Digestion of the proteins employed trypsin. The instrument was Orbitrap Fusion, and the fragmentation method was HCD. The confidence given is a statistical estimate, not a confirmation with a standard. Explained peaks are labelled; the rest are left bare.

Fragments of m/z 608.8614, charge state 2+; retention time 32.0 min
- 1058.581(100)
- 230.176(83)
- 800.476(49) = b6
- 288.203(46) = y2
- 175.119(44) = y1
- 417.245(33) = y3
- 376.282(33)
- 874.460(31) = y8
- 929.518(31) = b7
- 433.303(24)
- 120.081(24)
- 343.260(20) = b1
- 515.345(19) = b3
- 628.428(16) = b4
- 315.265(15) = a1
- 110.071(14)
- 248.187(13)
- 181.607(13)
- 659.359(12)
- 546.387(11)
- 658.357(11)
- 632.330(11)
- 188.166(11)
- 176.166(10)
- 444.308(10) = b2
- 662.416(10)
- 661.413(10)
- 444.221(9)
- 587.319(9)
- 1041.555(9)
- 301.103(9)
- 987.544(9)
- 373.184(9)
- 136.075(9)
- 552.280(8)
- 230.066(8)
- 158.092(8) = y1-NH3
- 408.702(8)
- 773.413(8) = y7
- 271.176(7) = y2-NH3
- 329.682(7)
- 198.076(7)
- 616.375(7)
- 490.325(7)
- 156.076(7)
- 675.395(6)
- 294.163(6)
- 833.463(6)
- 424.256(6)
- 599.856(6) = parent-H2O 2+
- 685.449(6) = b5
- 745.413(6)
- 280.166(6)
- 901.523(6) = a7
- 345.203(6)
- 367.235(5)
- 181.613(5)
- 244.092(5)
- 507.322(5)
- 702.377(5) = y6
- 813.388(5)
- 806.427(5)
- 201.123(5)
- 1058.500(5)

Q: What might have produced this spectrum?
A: [TMT6plex]-LTALGDELR (near certain)
Probably co-isolated: [TMT6plex]-HGYAFNELDLGK[TMT6plex]/3 at m/z 608.01, with y3 546.39, b3 587.32, b4 658.36, y4 661.41